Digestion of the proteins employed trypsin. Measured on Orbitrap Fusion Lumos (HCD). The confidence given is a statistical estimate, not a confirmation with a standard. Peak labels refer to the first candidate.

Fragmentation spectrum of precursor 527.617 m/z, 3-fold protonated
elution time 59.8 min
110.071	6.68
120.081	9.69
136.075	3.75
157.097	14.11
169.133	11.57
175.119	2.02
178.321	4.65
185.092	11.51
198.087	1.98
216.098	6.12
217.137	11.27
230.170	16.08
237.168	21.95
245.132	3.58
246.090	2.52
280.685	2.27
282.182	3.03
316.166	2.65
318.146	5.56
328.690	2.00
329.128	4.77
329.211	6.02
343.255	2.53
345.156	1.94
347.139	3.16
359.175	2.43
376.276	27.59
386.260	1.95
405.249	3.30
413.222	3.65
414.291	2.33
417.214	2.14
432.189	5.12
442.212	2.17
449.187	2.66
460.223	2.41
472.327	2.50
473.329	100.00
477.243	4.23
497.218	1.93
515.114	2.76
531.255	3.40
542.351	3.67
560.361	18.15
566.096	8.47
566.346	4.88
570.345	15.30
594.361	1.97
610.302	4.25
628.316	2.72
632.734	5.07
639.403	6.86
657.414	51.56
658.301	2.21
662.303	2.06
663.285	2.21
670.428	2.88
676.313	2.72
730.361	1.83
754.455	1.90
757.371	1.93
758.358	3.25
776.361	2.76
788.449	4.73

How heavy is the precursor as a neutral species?
Taking the proton mass 1.00728 off the m/z and then multiplying by 3 gives 1579.829 Da.

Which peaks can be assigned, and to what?
- immonium F, 120.081
- int(PS-CO), 157.097
- int(PS), 185.092
- int(NT-H2O), 198.087
- int(NT), 216.098
- a2, 217.137
- cleaved tag, 230.170
- y2^2, 237.168
- b2, 245.132
- int(MN), 246.090
- y3^2, 280.685
- int(SVM), 318.146
- int(MNT-H2O), 329.128
- y4^2, 329.211
- int(MNT), 347.139
- b3, 359.175
- y1, 376.276
- b4-H2O, 442.212
- b4, 460.223
- y2, 473.329
- y3-H2O, 542.351
- y3, 560.361
- y4-H2O, 639.403
- y4, 657.414
- b6-H2O, 676.313
- b7-NH3, 776.361
- y5, 788.449

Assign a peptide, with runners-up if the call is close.
1. IMNTFSVMPSPK(tmt) - confident, 99%

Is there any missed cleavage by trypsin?
No site was missed.

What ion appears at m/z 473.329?
m/z 473.329 represents y2, namely the last 2 residues (PK), charge 1+.